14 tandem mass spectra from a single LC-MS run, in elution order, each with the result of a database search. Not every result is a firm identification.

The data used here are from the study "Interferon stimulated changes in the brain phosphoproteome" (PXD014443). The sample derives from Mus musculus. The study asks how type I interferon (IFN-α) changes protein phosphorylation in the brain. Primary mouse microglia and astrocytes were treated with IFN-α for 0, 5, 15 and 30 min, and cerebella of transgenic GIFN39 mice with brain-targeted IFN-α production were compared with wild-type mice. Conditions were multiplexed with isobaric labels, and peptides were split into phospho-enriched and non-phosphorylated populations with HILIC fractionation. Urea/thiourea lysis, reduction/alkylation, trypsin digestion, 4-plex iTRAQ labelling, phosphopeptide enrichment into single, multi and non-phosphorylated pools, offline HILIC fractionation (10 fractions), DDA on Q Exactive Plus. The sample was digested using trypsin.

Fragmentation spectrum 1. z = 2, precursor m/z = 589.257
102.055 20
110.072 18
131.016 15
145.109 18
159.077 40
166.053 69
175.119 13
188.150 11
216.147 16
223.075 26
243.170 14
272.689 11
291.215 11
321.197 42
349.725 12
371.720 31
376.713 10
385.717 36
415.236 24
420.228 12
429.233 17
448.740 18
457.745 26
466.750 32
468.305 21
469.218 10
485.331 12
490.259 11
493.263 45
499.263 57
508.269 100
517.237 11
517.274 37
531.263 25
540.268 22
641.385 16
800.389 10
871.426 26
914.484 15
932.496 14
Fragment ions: 166.053 y1+ | 321.197 b5-H3PO4++ | 159.077 y2-CH4SO+ | 385.717 b6-H3PO4++ | 457.745 b8-H3PO4++ | 223.075 y2+ | 540.268 parent-H3PO4++ | 468.305 b3-NH3+ | 102.055 E immonium | 145.109 tag ion | 429.233 b7-H3PO4++ | 216.147 b1+ | 641.385 b5-H3PO4+ | 914.484 b8-H3PO4+ | 485.331 b3+ | 188.150 a1+ | 469.218 b7-H2O++
Peptide candidates:
- [iTRAQ4plex]-ALRSS[Phospho]ESGM[Oxidation] [90%]
- [iTRAQ4plex]-ALRS[Phospho]SESGM[Oxidation] [10%]
Positional isomers that this scan does not fully resolve.
PTMs: an iTRAQ 4-plex tag on the N-terminus, phosphorylation on S5 and oxidation on M9; Calculated mass: 1176.4968 Da; Species: Mus musculus

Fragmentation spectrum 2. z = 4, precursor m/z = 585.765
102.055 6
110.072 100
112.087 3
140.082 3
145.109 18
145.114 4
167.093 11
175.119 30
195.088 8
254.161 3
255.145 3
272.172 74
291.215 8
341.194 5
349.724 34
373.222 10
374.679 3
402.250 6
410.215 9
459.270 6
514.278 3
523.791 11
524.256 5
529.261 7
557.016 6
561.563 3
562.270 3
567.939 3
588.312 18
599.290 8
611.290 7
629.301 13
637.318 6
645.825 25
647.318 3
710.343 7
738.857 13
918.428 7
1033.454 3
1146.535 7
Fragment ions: 110.072 H immonium | 272.172 y2+ | 175.119 y1+ | 645.825 b9++ | 588.312 b8++ | 145.109 tag ion | 629.301 y6-H3PO4+ | 738.857 b11++ | 523.791 b7++ | 167.093 internal GH-CO | 373.222 b2+ | 195.088 internal GH | 710.343 b10++ | 459.270 b6++ | 102.055 E immonium | 402.250 b5++ | 637.318 b9-NH3++ | 341.194 y3-H3PO4+ | 255.145 y2-NH3+ | 112.087 R-NH3 immonium | 254.161 y2-H2O+
Peptide candidates:
- [iTRAQ4plex]-IDASK[iTRAQ4plex]NEEDEGHSNSS[Phospho]PR [98%]
PTMs: an iTRAQ 4-plex tag on the N-terminus, an iTRAQ 4-plex tag on K5 and phosphorylation on S16; Calculated mass: 2339.0270 Da; Species: Mus musculus

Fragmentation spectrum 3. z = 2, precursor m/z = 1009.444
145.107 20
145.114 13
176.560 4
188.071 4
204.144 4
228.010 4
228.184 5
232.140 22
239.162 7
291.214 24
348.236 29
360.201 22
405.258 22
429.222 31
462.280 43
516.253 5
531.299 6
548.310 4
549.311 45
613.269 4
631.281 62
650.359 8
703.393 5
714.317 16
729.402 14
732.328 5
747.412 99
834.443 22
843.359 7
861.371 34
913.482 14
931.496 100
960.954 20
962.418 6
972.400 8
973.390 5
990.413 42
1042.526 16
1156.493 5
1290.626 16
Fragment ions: 931.496 y9+ | 747.412 y7+ | 631.281 b5-H3PO4+ | 549.311 y5+ | 462.280 y4+ | 861.371 b7-H3PO4+ | 429.222 b3-H3PO4+ | 348.236 y2+ | 291.214 y1+ | 834.443 y8+ | 405.258 y3+ | 360.201 b2+ | 232.140 b1+ | 1042.526 y10-NH3+ | 729.402 y7-H2O+ | 913.482 y9-H2O+ | 650.359 y6+ | 531.299 y5-H2O+ | 732.328 b6-H3PO4+ | 516.253 b4-H3PO4+ | 204.144 a1+
Peptide candidates:
- [iTRAQ4plex]-SQS[Phospho]SDTEQPSPTSGGGK[iTRAQ4plex] [60%]
- [iTRAQ4plex]-SQSS[Phospho]DTEQPSPTSGGGK[iTRAQ4plex] [25%]
Positional isomers that this scan does not fully resolve.
Species: Mus musculus

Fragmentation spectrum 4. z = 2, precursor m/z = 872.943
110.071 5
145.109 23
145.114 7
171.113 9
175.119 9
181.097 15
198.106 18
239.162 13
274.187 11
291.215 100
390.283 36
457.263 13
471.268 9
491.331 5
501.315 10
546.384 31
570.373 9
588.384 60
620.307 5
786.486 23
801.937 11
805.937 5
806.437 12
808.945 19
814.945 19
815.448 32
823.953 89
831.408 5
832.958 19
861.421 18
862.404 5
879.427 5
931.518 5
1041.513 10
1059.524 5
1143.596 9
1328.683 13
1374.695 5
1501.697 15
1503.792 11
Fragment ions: 291.215 y1+ | 823.953 parent-H3PO4++ | 588.384 y4+ | 390.283 y2+ | 145.109 tag ion | 861.421 b7-H2O+ | 457.263 b3-H2O+ | 274.187 y1-NH3+ | 570.373 y4-H2O+ | 879.427 b7+ | 862.404 b7-NH3+ | 1059.524 b9-H3PO4+ | 491.331 y3+
Peptide candidates:
- [iTRAQ4plex]-RSSTSSEPT[Phospho]PTVK[iTRAQ4plex] [55%]
- [iTRAQ4plex]-RSS[Phospho]TSSEPTPTVK[iTRAQ4plex] [10%]
- [iTRAQ4plex]-RS[Phospho]STSSEPTPTVK[iTRAQ4plex] [5%]
- [iTRAQ4plex]-RSSTSS[Phospho]EPTPTVK[iTRAQ4plex] [5%]
Positional isomers that this scan does not fully resolve.

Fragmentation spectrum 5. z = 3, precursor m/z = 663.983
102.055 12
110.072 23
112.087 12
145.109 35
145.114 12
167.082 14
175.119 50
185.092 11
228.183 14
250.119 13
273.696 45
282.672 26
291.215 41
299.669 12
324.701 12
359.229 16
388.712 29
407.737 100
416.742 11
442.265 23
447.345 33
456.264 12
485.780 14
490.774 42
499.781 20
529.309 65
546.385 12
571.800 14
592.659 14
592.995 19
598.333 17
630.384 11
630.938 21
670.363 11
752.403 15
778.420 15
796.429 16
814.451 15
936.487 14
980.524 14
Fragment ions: 407.737 b6-H3PO4++ | 529.309 y5+ | 175.119 y1+ | 145.109 tag ion | 499.781 b8-H3PO4++ | 598.333 y6-H3PO4+ | 796.429 y8-H3PO4+ | 814.451 b6-H3PO4+ | 980.524 y10-H3PO4+ | 456.264 b7-H3PO4++ | 324.701 b4++ | 112.087 R-NH3 immonium | 299.669 y6-H3PO4++ | 630.384 b4-H2O+
Peptide candidates:
- [iTRAQ4plex]-SGK[iTRAQ4plex]SPS[Phospho]PSPTS[Phospho]PGSLR [80%]
- [iTRAQ4plex]-SGK[iTRAQ4plex]S[Phospho]PSPSPTS[Phospho]PGSLR [5%]
Positional isomers that this scan does not fully resolve.
Species: Mus musculus

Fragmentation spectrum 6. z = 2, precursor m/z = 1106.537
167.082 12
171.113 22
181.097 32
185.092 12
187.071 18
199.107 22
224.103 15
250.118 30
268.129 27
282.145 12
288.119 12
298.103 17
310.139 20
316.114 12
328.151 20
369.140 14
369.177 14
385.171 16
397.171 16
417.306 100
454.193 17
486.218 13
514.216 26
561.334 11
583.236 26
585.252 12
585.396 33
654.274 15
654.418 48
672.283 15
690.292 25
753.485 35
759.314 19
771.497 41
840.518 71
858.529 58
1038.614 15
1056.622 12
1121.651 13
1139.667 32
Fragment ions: 417.306 b1+ | 840.518 b6-H2O+ | 858.529 b6+ | 654.418 b4-H2O+ | 771.497 b5+ | 753.485 b5-H2O+ | 585.396 b3+ | 1139.667 b9-H2O+ | 181.097 internal PT-H2O | 514.216 internal PTEGE | 690.292 y7+ | 171.113 internal PT-CO | 199.107 internal PT | 310.139 internal PTE-H2O | 328.151 internal PTE | 759.314 y8-H3PO4+ | 187.071 internal EG | 298.103 internal EGE-H2O | 385.171 internal PTEG | 1038.614 b8-H2O+ | 672.283 y7-H2O+ | 585.252 internal PTEGEA | 167.082 internal SP-H2O | 185.092 internal SP | 316.114 internal EGE | 1056.622 b8+ | 288.119 y3-H2O+
Peptide candidates:
- [iTRAQ4plex]-K[iTRAQ4plex]PASVSPTTPTS[Phospho]PTEGEAS [45%]
- [iTRAQ4plex]-K[iTRAQ4plex]PASVSPTT[Phospho]PTSPTEGEAS [40%]
Positional isomers that this scan does not fully resolve.
Species: Mus musculus

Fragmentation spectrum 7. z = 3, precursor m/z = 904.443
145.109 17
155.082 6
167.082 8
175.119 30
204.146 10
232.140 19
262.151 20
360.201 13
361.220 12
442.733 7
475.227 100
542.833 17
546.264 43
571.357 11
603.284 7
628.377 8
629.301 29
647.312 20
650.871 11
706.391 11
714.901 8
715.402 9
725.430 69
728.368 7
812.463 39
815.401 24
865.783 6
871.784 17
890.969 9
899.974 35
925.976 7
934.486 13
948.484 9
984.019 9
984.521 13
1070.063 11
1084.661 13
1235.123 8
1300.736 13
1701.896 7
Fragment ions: 475.227 b3+ | 725.430 y7+ | 546.264 b4+ | 812.463 y8+ | 899.974 y16++ | 175.119 y1+ | 629.301 b5-H2O+ | 815.401 b7-H3PO4+ | 262.151 y2+ | 647.312 b5+ | 232.140 b1+ | 145.109 tag ion | 542.833 y9++ | 871.784 parent-H3PO4+++ | 1084.661 y9+ | 360.201 b2+ | 1300.736 y11+ | 934.486 y17-H3PO4++ | 984.521 y18-H3PO4++ 13C | 361.220 y3+ | 650.871 y11++ | 571.357 y5+ | 1070.063 y20-H3PO4++ | 706.391 y12-NH3++ | 204.146 a1+ | 890.969 y16-H2O++ | 715.402 y12++ 13C | 984.019 y18-H3PO4++ | 714.901 y12++ | 628.377 y6+ | 1701.896 y15+ | 728.368 b6-H2O+ | 155.082 internal PG
Peptide candidates:
- [iTRAQ4plex]-SQDATVS[Phospho]PGSEQSEK[iTRAQ4plex]SPGPIVSR [99%]
PTMs: an iTRAQ 4-plex tag on the N-terminus, phosphorylation on S7 and an iTRAQ 4-plex tag on K15; Calculated mass: 2710.3055 Da; Species: Mus musculus

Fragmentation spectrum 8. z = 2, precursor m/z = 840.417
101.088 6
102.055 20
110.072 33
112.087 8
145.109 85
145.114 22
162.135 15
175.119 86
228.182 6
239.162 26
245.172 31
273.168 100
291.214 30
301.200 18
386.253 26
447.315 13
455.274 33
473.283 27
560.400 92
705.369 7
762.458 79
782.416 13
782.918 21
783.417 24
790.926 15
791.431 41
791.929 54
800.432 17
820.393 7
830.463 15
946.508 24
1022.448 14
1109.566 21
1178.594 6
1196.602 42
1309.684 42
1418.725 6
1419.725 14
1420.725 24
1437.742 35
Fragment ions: 273.168 b1+ | 560.400 y3+ | 175.119 y1+ | 145.109 tag ion | 762.458 y5+ | 791.929 parent-H3PO4++ 13C | 1309.684 y10-H3PO4+ | 1196.602 y9-H3PO4+ | 791.431 parent-H3PO4++ | 455.274 b3-H2O+ | 245.172 a1+ | 473.283 b3+ | 386.253 b2+ | 946.508 y7-H3PO4+ | 1109.566 y8-H3PO4+ | 1022.448 b8-H3PO4+ | 447.315 y2+ | 112.087 R-NH3 immonium | 820.393 b6-H3PO4+ | 705.369 b5-H3PO4+
Peptide candidates:
- [iTRAQ4plex]-QLSYS[Phospho]DSDLK[iTRAQ4plex]R [98%]
PTMs: an iTRAQ 4-plex tag on the N-terminus, phosphorylation on S5 and an iTRAQ 4-plex tag on K10; Calculated mass: 1678.8171 Da; Species: Mus musculus

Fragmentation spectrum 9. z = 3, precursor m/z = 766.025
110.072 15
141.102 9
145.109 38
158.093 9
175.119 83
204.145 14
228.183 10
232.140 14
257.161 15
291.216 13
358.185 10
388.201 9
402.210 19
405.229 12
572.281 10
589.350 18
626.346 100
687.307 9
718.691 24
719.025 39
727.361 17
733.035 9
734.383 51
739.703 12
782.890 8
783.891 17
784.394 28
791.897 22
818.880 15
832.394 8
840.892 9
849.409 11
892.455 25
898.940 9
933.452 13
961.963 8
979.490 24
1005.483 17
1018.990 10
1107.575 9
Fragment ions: 626.346 y10++ | 175.119 y1+ | 734.383 y12++ | 145.109 tag ion | 892.455 y8+ | 979.490 y9+ | 791.897 y13++ | 402.210 b3-H3PO4+ | 589.350 y5+ | 257.161 y2-NH3+ | 232.140 b1+ | 204.145 a1+ | 933.452 y16-H3PO4++ | 405.229 y3+ | 849.409 y14++ | 158.093 y1-NH3+ | 388.201 y3-NH3+ | 840.892 b14-H3PO4++ | 898.940 y15++ | 782.890 y13-H2O++
Peptide candidates:
- [iTRAQ4plex]-STS[Phospho]VDDTDK[iTRAQ4plex]SSSEAIMVR [95%]
PTMs: an iTRAQ 4-plex tag on the N-terminus, phosphorylation on S3 and an iTRAQ 4-plex tag on K9; Calculated mass: 2295.0545 Da; Species: Mus musculus

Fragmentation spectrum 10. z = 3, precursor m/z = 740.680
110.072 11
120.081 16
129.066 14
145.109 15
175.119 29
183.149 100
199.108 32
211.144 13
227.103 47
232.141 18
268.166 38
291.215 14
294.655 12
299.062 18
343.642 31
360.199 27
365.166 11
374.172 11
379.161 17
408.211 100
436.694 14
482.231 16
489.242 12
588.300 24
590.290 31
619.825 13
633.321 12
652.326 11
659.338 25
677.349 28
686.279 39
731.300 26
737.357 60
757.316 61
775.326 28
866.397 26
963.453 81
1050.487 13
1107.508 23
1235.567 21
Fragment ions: 408.211 b3-H3PO4+ | 183.149 internal PI-CO | 963.453 y8+ | 757.316 b6-H2O+ | 737.357 y6+ | 227.103 internal PE | 686.279 b5-H2O+ | 268.166 internal PIG | 199.108 internal PT | 590.290 y5+ | 343.642 b5-H2O++ | 175.119 y1+ | 677.349 b6-H3PO4+ | 775.326 b6+ | 360.199 y3+ | 866.397 y7+ | 1107.508 y10+ | 1235.567 y12+ | 232.141 y2+ | 379.161 b6-H2O++ | 120.081 F immonium | 482.231 y8++ | 145.109 tag ion | 129.066 internal GA | 436.694 b7++ | 1050.487 y9+ | 211.144 internal PI | 489.242 y4+ | 110.072 H immonium | 374.172 internal PEF
Peptide candidates:
- [iTRAQ4plex]-HGS[Phospho]PTAPIGAGSPEFTEQGR [99%]
PTMs: an iTRAQ 4-plex tag on the N-terminus and phosphorylation on S3; Calculated mass: 2219.0130 Da; Species: Mus musculus

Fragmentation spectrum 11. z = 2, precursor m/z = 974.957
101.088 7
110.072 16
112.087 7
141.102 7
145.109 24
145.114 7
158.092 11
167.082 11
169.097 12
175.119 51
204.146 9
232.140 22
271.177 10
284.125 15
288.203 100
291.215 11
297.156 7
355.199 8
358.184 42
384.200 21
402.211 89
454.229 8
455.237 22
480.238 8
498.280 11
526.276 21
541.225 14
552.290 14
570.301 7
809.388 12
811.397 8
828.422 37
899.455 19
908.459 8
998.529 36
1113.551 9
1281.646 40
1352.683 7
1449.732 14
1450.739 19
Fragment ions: 288.203 y2+ | 402.211 b3-H3PO4+ | 175.119 y1+ | 1281.646 y12+ | 828.422 y7+ | 998.529 y9+ | 145.109 tag ion | 232.140 b1+ | 1450.739 y14+ 13C | 899.455 y8+ | 284.125 internal PAD | 1449.732 y14+ | 541.225 internal PAQED | 169.097 internal PA | 158.092 y1-NH3+ | 271.177 y2-NH3+ | 204.146 a1+ | 1113.551 y10+ | 454.229 internal PADVA | 811.397 y7-NH3+ | 112.087 R-NH3 immonium | 1352.683 y13+ | 297.156 internal PAQ | 141.102 internal PA-CO | 570.301 b5-H3PO4+
Peptide candidates:
- [iTRAQ4plex]-STS[Phospho]PAPADVAPAQEDLR [98%]
PTMs: an iTRAQ 4-plex tag on the N-terminus and phosphorylation on S3; Calculated mass: 1947.9061 Da; Species: Mus musculus

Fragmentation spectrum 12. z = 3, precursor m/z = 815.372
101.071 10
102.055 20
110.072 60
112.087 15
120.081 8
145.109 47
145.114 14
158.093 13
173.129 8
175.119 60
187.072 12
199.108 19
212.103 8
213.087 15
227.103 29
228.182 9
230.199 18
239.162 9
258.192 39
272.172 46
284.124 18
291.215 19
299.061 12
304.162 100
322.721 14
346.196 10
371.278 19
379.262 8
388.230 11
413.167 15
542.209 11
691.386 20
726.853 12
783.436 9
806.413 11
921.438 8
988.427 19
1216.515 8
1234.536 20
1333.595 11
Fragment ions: 304.162 y2+ | 175.119 y1+ | 145.109 tag ion | 258.192 b1+ | 227.103 internal PE | 691.386 y4+ | 102.055 E immonium | 1234.536 y9-H3PO4+ | 988.427 y16-H3PO4++ | 371.278 b2+ | 199.108 internal PE-CO | 284.124 internal PEG | 230.199 a1+ | 413.167 internal PEGE | 112.087 R-NH3 immonium | 158.093 y1-NH3+ | 187.072 internal EG | 806.413 y5+ | 542.209 internal PEGEE | 388.230 internal DK[iTRAQ4plex] | 1333.595 y10-H3PO4+ | 346.196 y4++ | 783.436 b6+ | 921.438 y6+
Peptide candidates:
- [iTRAQ4plex]-LLPEGEETVES[Phospho]DDDK[iTRAQ4plex]DER [90%]
- [iTRAQ4plex]-LLPEGEET[Phospho]VESDDDK[iTRAQ4plex]DER [5%]
Positional isomers that this scan does not fully resolve.
PTMs: an iTRAQ 4-plex tag on the N-terminus, phosphorylation on S11 and an iTRAQ 4-plex tag on K15; Calculated mass: 2443.0883 Da; Species: Mus musculus

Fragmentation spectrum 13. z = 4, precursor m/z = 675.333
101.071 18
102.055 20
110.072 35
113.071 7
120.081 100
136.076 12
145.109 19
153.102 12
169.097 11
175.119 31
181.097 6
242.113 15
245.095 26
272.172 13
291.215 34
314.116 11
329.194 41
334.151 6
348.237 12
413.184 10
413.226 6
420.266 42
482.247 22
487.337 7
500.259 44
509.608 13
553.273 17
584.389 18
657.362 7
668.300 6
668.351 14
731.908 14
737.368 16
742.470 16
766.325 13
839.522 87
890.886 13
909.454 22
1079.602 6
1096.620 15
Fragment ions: 120.081 F immonium | 839.522 y6+ | 500.259 b4-H3PO4+ | 420.266 y6++ | 175.119 y1+ | 245.095 internal PM[Oxidation] | 102.055 E immonium | 145.109 tag ion | 101.071 Q immonium | 742.470 y5+ | 1096.620 y8+ | 668.351 b6-H3PO4+ | 272.172 y2+ | 509.608 y12+++ | 766.325 b6+ | 169.097 internal PA | 413.226 b3-H3PO4+ | 1079.602 y8-NH3+
Peptide candidates:
- [iTRAQ4plex]-AQS[Phospho]SPASATFPM[Oxidation]SVQEPPTK[iTRAQ4plex]PR [45%]
- [iTRAQ4plex]-AQSS[Phospho]PASATFPM[Oxidation]SVQEPPTK[iTRAQ4plex]PR [45%]
Positional isomers that this scan does not fully resolve.
Species: Mus musculus

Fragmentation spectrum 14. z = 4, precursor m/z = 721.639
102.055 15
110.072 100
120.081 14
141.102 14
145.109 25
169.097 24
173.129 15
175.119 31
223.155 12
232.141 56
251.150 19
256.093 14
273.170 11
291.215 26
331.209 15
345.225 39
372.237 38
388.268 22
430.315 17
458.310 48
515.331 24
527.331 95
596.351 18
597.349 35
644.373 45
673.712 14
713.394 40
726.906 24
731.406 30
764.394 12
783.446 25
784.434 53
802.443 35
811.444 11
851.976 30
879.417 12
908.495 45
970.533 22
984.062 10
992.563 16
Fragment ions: 110.072 H immonium | 527.331 y5+ | 232.141 b1+ | 784.434 b7-H2O+ | 458.310 b3+ | 644.373 b5+ | 908.495 y9-H3PO4+ | 713.394 b6-H2O+ | 345.225 b2+ | 802.443 b7+ | 175.119 y1+ | 731.406 b6+ | 145.109 tag ion | 783.446 y14-H3PO4++ | 169.097 internal AP | 515.331 b4+ | 726.906 y13-H3PO4++ | 970.533 b9+ | 251.150 internal LH | 596.351 y6-H3PO4+ | 430.315 a3+ | 992.563 y18-H3PO4++ | 331.209 y3+ | 102.055 E immonium | 141.102 internal AP-CO | 223.155 internal LH-CO | 811.444 y8-H3PO4+
Peptide candidates:
- [iTRAQ4plex]-SLLGESAPALHLNK[iTRAQ4plex]GTPSQS[Phospho]PVVGR [95%]
PTMs: an iTRAQ 4-plex tag on the N-terminus, an iTRAQ 4-plex tag on K14 and phosphorylation on S20; Calculated mass: 2882.5259 Da; Species: Mus musculus